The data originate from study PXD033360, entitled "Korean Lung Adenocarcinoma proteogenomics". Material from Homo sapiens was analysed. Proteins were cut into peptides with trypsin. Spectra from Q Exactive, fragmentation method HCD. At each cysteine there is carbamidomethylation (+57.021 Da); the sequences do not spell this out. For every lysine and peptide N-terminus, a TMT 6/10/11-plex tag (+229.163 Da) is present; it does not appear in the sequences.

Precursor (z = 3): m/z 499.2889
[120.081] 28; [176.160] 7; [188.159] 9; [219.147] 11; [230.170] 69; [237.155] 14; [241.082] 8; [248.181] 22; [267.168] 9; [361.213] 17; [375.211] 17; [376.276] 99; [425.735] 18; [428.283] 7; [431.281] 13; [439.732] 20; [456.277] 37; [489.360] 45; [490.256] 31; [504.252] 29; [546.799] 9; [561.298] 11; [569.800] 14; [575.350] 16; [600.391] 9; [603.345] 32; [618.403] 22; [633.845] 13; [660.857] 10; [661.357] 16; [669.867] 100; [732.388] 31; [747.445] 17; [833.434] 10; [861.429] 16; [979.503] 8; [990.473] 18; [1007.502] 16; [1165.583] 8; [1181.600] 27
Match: SRFEEEIK
ID confidence: 0.99
PTMs: only the fixed ones
Calculated mass: 1494.8448 Da
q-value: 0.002
Protein match: EF-hand domain-containing protein D2 (EFHD2, Q96C19)
Protein's organism: Homo sapiens
Observed mass: 1494.845 Da
Residues whose order the peaks leave open: S1-R2, F3-E4
Peak identities: y_1 376.28; y_2 489.36; y_3 618.40; y_4 747.45; b_2^2+ 237.16; b_4^2+ 375.21; b_5^2+ 439.73; b_6 1007.50; b_6^2+ 504.25; y_3-H2O 600.39; b_2-NH3 456.28; b_3-NH3 603.35; b_4-NH3 732.39; b_5-NH3 861.43; b_6-NH3 990.47; a_6 979.50; F immonium 120.08; cleaved tag 230.17